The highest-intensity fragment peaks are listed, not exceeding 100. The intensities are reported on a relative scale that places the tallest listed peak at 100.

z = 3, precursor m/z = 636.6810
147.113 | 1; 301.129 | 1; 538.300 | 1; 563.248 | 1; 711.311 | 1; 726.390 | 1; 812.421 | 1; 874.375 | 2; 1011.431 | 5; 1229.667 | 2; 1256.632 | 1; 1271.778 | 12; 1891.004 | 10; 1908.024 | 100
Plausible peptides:
  C[Carbamidomethyl]LRRPEIKESIFFGR | 60%
  something else | 40%
Neutral mass: 1907.021 Da
Peaks accounted for:
  726.390 y_6
  812.421 b_6
  1908.024 p

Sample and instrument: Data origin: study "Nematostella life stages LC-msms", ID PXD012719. Source species: Nematostella vectensis. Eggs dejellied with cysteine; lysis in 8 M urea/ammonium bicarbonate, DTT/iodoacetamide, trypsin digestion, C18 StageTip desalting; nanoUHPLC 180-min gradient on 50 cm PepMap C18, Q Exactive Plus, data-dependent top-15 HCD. Protease used: trypsin. The software merged each recognised isotope cluster into one peak at charge 1.